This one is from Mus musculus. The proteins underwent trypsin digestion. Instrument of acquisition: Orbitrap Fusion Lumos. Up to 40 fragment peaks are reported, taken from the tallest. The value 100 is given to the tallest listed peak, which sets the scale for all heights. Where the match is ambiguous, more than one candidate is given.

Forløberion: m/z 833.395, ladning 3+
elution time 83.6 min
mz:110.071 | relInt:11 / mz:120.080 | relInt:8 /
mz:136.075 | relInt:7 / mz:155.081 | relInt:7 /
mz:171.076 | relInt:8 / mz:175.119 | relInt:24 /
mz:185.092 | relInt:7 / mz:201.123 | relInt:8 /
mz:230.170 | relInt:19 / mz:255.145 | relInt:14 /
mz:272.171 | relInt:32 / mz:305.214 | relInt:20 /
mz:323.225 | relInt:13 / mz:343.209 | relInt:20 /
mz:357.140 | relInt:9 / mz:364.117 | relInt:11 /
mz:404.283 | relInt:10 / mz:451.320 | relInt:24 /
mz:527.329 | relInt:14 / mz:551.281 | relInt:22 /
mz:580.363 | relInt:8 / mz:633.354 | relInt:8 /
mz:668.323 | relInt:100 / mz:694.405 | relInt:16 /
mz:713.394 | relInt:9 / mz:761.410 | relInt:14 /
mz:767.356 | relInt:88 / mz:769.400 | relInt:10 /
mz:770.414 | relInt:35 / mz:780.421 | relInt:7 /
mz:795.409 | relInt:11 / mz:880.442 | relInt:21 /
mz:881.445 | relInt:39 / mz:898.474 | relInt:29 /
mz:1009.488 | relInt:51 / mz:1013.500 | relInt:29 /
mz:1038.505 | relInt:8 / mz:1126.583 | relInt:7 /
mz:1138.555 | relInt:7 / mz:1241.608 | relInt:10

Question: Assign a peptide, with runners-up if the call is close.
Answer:
1. (+304.21)-MDTDLETM(+15.99)DLDQGGEALAPR (99%)

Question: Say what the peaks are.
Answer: 175.119 y(1) | 272.171 y(2) | 343.209 y(3) | 527.329 y(5) | 713.394 y(7) | 770.414 y(8) | 898.474 y(9) | 1013.500 y(10) | 1126.583 y(11) | 1241.608 y(12) | 551.281 b(2) | 767.356 b(4) | 880.442 b(5) | 1009.488 b(6) | 255.145 y(2)-NH3 | 881.445 y(9)-NH3 | 364.117 internal-TM(+15.99)D | 305.214 whole tag

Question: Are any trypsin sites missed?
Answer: Missed cleavages: none.

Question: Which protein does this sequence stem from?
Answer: U5 small nuclear ribonucleoprotein 200 kDa helicase (Snrnp200, Q6P4T2), residues 387 to 406.

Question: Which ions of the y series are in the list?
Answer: y1, y2, y3, y5, y7, y8, y9, y10, y11 and y12.

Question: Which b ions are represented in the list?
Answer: b2, b4, b5 and b6.